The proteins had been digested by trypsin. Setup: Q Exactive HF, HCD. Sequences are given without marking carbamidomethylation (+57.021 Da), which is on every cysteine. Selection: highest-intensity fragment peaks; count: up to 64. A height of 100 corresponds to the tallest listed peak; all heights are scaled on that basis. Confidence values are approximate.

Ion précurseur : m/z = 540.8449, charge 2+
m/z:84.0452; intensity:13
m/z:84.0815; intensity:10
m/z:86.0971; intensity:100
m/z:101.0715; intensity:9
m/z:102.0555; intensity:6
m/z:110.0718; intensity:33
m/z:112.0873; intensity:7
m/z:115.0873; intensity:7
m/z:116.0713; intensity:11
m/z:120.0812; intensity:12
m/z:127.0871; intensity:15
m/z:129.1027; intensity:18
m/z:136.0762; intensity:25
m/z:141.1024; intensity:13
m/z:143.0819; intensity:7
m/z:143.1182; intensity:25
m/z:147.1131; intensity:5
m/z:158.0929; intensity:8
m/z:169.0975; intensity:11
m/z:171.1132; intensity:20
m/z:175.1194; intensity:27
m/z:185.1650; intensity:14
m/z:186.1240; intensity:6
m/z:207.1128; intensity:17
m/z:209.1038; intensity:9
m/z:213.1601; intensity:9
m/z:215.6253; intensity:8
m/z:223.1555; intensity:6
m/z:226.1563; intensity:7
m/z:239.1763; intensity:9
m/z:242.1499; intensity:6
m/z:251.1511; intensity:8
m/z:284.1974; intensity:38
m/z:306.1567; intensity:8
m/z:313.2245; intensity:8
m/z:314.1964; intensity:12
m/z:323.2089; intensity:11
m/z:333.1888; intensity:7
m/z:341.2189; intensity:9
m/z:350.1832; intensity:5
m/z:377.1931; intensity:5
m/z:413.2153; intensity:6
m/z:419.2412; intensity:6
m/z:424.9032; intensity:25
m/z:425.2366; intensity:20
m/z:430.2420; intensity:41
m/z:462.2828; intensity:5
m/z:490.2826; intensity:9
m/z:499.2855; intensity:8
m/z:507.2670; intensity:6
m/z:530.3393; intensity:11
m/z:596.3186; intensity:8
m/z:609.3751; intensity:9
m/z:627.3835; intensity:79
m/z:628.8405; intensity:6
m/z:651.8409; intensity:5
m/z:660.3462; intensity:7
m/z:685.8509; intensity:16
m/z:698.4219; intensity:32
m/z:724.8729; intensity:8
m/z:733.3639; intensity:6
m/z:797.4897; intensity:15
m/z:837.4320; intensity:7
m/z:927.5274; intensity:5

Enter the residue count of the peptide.
Its length is 11 residues.

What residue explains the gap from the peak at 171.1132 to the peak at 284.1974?
The gap equals 113.0842 and corresponds to leucine or isoleucine (L/I), which has a residue mass of 113.0841.

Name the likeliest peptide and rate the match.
{"GLIVAPPKTGK": 0.99}

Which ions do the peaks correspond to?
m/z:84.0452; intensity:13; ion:unknown
m/z:84.0815; intensity:10; ion:Imm-K-NH3
m/z:86.0971; intensity:100; ion:Imm-L/I
m/z:101.0715; intensity:9; ion:unknown
m/z:102.0555; intensity:6; ion:unknown
m/z:110.0718; intensity:33; ion:unknown
m/z:112.0873; intensity:7; ion:unknown
m/z:115.0873; intensity:7; ion:unknown
m/z:116.0713; intensity:11; ion:unknown
m/z:120.0812; intensity:12; ion:unknown
m/z:127.0871; intensity:15; ion:unknown
m/z:129.1027; intensity:18; ion:y1-H2O
m/z:136.0762; intensity:25; ion:unknown
m/z:141.1024; intensity:13; ion:unknown
m/z:143.0819; intensity:7; ion:unknown
m/z:143.1182; intensity:25; ion:a2
m/z:147.1131; intensity:5; ion:y1
m/z:158.0929; intensity:8; ion:unknown
m/z:169.0975; intensity:11; ion:unknown
m/z:171.1132; intensity:20; ion:b2
m/z:175.1194; intensity:27; ion:unknown
m/z:185.1650; intensity:14; ion:unknown
m/z:186.1240; intensity:6; ion:y2-H2O
m/z:207.1128; intensity:17; ion:unknown
m/z:209.1038; intensity:9; ion:unknown
m/z:213.1601; intensity:9; ion:unknown
m/z:215.6253; intensity:8; ion:unknown
m/z:223.1555; intensity:6; ion:unknown
m/z:226.1563; intensity:7; ion:unknown
m/z:239.1763; intensity:9; ion:unknown
m/z:242.1499; intensity:6; ion:unknown
m/z:251.1511; intensity:8; ion:unknown
m/z:284.1974; intensity:38; ion:b3
m/z:306.1567; intensity:8; ion:unknown
m/z:313.2245; intensity:8; ion:unknown
m/z:314.1964; intensity:12; ion:y6^2
m/z:323.2089; intensity:11; ion:internal PPK
m/z:333.1888; intensity:7; ion:unknown
m/z:341.2189; intensity:9; ion:unknown
m/z:350.1832; intensity:5; ion:unknown
m/z:377.1931; intensity:5; ion:unknown
m/z:413.2153; intensity:6; ion:unknown
m/z:419.2412; intensity:6; ion:unknown
m/z:424.9032; intensity:25; ion:unknown
m/z:425.2366; intensity:20; ion:unknown
m/z:430.2420; intensity:41; ion:unknown
m/z:462.2828; intensity:5; ion:unknown
m/z:490.2826; intensity:9; ion:unknown
m/z:499.2855; intensity:8; ion:unknown
m/z:507.2670; intensity:6; ion:unknown
m/z:530.3393; intensity:11; ion:unknown
m/z:596.3186; intensity:8; ion:unknown
m/z:609.3751; intensity:9; ion:y6-H2O
m/z:627.3835; intensity:79; ion:y6
m/z:628.8405; intensity:6; ion:unknown
m/z:651.8409; intensity:5; ion:unknown
m/z:660.3462; intensity:7; ion:unknown
m/z:685.8509; intensity:16; ion:unknown
m/z:698.4219; intensity:32; ion:y7
m/z:724.8729; intensity:8; ion:unknown
m/z:733.3639; intensity:6; ion:unknown
m/z:797.4897; intensity:15; ion:y8
m/z:837.4320; intensity:7; ion:unknown
m/z:927.5274; intensity:5; ion:unknown

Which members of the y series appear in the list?
y1, y6, y7 and y8.

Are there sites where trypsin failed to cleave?
Count: 1. Location: after K8.

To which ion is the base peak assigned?
The peak at m/z 86.0971 is assigned to Imm-L/I, which represents the immonium ion of leucine or isoleucine.

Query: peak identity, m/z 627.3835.
Ion: y6. m/z: 627.3835. Corresponds to the last 6 residues (PPKTGK), charge 1+.